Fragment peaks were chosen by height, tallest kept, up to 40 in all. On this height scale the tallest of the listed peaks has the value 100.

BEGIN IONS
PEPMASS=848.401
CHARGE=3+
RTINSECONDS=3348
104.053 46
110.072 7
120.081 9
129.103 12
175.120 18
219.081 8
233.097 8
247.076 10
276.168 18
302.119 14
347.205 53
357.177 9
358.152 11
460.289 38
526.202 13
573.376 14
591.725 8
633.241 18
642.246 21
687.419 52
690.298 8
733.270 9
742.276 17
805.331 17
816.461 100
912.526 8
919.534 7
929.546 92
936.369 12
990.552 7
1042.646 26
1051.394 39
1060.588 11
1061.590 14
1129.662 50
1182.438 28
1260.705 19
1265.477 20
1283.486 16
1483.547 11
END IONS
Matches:
1. GYHFNADMDMTMSLLENLIATR (confidence 0.99)
Chemical formula: C109H171N29O35S3 | Theoretical neutral mass: 2542.1655 Da | Matched intensity: 89% | Bond coverage: 16 of 21 | Organism: Nitratidesulfovibrio vulgaris | Neutral mass: 2542.181 Da | Order not shown by the fragments: G1-H3, F4-A6, S13-L14
Annotated peaks: imm. M 104.05, imm. H 110.07, imm. F 120.08, y1 175.12, internal MS 219.08, internal MT 233.10, internal DM 247.08, y2 276.17, y3 347.21, internal LEN 357.18, b3 358.15, y4 460.29, b9^2 526.20, y5 573.38, b10^2 591.73, b11-H2O^2 633.24, b11^2 642.25, y6 687.42, b6 690.30, b13-H2O^2 742.28, b7 805.33, y7 816.46, y8-NH3 912.53, y8 929.55, b8 936.37, b9 1051.39, y10 1129.66, b10 1182.44, y11 1260.71, b11-H2O 1265.48, b11 1283.49, b13-H2O 1483.55

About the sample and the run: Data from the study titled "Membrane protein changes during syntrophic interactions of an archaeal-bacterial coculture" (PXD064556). The study's record names Nitratidesulfovibrio vulgaris str. Hildenborough and Methanococcus maripaludis S2. Sample details: material: whole cells; medium: CCMA medium, anaerobic, 37 °C; time: stationary phase. The proteins had been digested by trypsin. Instrument used: Orbitrap Exploris 480. Fragmentation used: HCD.